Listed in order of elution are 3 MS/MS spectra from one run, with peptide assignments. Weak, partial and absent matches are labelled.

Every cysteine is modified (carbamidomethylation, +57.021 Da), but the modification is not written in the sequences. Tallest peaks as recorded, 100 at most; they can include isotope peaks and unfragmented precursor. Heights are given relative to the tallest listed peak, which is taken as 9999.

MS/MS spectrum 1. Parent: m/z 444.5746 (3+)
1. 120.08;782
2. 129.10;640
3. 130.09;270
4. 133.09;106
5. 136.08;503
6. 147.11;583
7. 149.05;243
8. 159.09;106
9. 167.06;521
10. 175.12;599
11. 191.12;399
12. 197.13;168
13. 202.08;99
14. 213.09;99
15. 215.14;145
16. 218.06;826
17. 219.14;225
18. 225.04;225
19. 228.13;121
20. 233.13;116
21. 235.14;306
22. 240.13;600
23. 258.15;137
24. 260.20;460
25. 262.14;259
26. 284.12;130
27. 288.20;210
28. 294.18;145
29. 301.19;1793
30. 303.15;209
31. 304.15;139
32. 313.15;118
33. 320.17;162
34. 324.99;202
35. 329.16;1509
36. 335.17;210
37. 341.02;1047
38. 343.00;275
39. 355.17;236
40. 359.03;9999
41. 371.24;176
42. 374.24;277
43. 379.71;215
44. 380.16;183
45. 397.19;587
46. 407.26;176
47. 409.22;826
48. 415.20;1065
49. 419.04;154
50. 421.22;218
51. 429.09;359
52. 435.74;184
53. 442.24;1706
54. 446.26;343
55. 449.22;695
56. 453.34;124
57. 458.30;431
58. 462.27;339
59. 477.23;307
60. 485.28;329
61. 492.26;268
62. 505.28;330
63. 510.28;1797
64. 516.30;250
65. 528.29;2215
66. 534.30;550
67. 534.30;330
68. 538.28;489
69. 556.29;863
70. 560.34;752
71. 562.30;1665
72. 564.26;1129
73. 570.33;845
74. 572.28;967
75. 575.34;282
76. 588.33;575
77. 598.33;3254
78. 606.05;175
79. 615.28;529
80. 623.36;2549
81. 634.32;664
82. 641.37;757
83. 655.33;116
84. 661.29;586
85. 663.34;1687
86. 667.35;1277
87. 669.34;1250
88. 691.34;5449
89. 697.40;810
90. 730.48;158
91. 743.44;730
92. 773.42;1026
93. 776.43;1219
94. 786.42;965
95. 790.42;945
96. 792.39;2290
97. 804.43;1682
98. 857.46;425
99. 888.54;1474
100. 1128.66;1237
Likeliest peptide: RGDIVGVEGFPGK via the M+1 peak (confident, 99%)
Calculated monoisotopic mass: 1329.7041 Da
Matched intensity: 17%
Cleavages seen: 8 of 12
Taxon: Chlamydomonas reinhardtii
Observed mass: 1330.702 Da (M+1 peak)
Annotation:
ion	m/z
y(1)	147.11
y(3)	301.19
y(5)	505.28
y(6)	634.32
y(8)	790.42
b(3)	329.16
b(4)	442.24
b(6)	598.33
b(7)	697.40
y(1)-H2O	129.10
y(1)-NH3	130.09
imm. F	120.08

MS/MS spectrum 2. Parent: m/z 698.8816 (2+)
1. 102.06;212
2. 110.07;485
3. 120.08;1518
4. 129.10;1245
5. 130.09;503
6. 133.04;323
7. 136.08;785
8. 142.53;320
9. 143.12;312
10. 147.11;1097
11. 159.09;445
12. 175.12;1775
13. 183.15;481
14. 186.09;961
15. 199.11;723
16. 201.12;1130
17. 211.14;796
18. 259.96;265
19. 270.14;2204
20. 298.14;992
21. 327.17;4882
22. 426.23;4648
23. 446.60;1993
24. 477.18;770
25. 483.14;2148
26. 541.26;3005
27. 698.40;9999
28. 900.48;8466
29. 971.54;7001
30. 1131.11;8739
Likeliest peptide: [+27.9949]-GLAGVAGGAAAAAAAAAK (tentative, 40%)
Observed mass: 1395.749 Da
Annotation:
ion	m/z
y(1)	147.11
y(12)	900.48
y(13)	971.54
b(2)	199.11
b(3)	270.14
b(4)	327.17
b(5)	426.23
y(1)-H2O	129.10
y(1)-NH3	130.09
y(2)-NH3	201.12
internal AGG	186.09

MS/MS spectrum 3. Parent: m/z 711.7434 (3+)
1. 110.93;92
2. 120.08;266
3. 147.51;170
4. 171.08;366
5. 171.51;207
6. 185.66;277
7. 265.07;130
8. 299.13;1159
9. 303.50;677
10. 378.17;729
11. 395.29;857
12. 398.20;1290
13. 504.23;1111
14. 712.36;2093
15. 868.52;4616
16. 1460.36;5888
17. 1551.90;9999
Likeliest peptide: [+27.9949]-AAQVALPAVFTAPIRPDIVR (doubtful, 35%)
Observed mass: 2132.208 Da
Annotation:
ion	m/z
y(14)	1551.90
y(16)++	868.52
b(2)	171.08
b(3)	299.13
b(4)	398.20
imm. F	120.08

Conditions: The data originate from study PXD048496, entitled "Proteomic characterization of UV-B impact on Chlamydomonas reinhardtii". Source organism: Chlamydomonas reinhardtii. Sample conditions: material: cells, membrane-enriched pellet; treatment: UV-B; time: 16 h; medium: High Salt Medium. Digested with trypsin. Tandem mass spectra were obtained on Q Exactive HF.